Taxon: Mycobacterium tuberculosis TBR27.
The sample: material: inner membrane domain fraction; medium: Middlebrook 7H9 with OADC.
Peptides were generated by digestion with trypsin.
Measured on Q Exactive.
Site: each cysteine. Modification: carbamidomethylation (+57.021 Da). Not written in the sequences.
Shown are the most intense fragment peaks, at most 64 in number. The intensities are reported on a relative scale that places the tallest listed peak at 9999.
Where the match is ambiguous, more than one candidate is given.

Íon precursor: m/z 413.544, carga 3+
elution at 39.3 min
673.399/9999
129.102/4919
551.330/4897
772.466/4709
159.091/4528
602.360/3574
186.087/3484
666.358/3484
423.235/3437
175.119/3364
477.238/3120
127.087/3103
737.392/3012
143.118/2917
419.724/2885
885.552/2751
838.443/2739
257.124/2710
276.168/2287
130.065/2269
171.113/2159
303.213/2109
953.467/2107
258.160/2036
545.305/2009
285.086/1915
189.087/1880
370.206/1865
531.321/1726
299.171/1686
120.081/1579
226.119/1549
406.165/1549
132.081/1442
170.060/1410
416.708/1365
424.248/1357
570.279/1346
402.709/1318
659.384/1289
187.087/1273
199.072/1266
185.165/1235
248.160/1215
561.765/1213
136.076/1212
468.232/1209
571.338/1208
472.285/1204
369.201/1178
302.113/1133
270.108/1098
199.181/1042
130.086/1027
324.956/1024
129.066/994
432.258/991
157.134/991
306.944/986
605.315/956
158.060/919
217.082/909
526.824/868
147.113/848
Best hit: VWDTADKFTR 99%
Modifications: none
Molecular formula: C56H83N15O17
Monoisotopic mass: 1237.6091 Da
Cleavages seen: 9 of 9
Peak identities:
673.399/9999 none
129.102/4919 none
551.330/4897 y4
772.466/4709 none
159.091/4528 Imm-W
602.360/3574 none
186.087/3484 none
666.358/3484 y5
423.235/3437 y3
175.119/3364 y1
477.238/3120 y8^2
127.087/3103 none
737.392/3012 y6
143.118/2917 none
419.724/2885 y7^2
885.552/2751 none
838.443/2739 y7
257.124/2710 none
276.168/2287 y2
130.065/2269 none
171.113/2159 none
303.213/2109 none
953.467/2107 y8
258.160/2036 a2
545.305/2009 none
285.086/1915 none
189.087/1880 none
370.206/1865 none
531.321/1726 none
299.171/1686 none
120.081/1579 Imm-F
226.119/1549 none
406.165/1549 none
132.081/1442 none
170.060/1410 none
416.708/1365 none
424.248/1357 none
570.279/1346 y9^2
402.709/1318 none
659.384/1289 none
187.087/1273 none
199.072/1266 none
185.165/1235 none
248.160/1215 none
561.765/1213 y9-NH3^2
136.076/1212 none
468.232/1209 y8-H2O^2
571.338/1208 none
472.285/1204 none
369.201/1178 y6^2
302.113/1133 none
270.108/1098 none
199.181/1042 none
130.086/1027 none
324.956/1024 none
129.066/994 none
432.258/991 none
157.134/991 none
306.944/986 none
605.315/956 none
158.060/919 none
217.082/909 none
526.824/868 none
147.113/848 none
Apparently also in the isolation window: VAGQLVAAVERK (3+), giving y1 147.113, b2 171.113, y2 303.213, y3 432.258, y4 531.321, y5 602.360, y6 673.399, y7 772.466, y8 885.552